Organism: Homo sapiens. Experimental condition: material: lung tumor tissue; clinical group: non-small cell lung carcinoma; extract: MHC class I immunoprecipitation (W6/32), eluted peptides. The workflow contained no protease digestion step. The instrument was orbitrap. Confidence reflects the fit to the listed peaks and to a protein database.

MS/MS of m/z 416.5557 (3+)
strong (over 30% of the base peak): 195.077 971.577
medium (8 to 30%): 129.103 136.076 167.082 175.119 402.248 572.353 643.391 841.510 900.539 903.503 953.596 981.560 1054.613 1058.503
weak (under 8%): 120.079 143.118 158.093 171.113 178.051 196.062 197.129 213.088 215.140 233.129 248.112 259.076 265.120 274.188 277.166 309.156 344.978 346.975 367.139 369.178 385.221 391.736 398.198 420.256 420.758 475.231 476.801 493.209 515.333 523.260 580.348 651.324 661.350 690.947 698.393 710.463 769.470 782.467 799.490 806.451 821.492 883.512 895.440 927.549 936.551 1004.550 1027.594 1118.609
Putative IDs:
1. EM(+15.99)ATRAGLQVR, probability 0.99
Molecular formula: C50H90N18O17S
Cleavages seen: 10 of 10
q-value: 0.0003
Taxon: Homo sapiens
Residues whose order the peaks leave open: none
Fragment matches: y1 at 175.119; y2 at 274.188; y3 at 402.248; y4 at 515.333; y5 at 572.353; y6 at 643.391; y7 at 799.490; y8 at 900.539; y9 at 971.577; y10 at 1118.609; y1-NH3 at 158.093; y3-NH3 at 385.221; y7-NH3 at 782.467; y7-NH3++ at 391.736; y8-NH3 at 883.512; y10-CH4SO at 1054.613; b2-CH4SO at 213.088; b2-H2O at 259.076; internal GL-CO at 143.118; internal GL at 171.113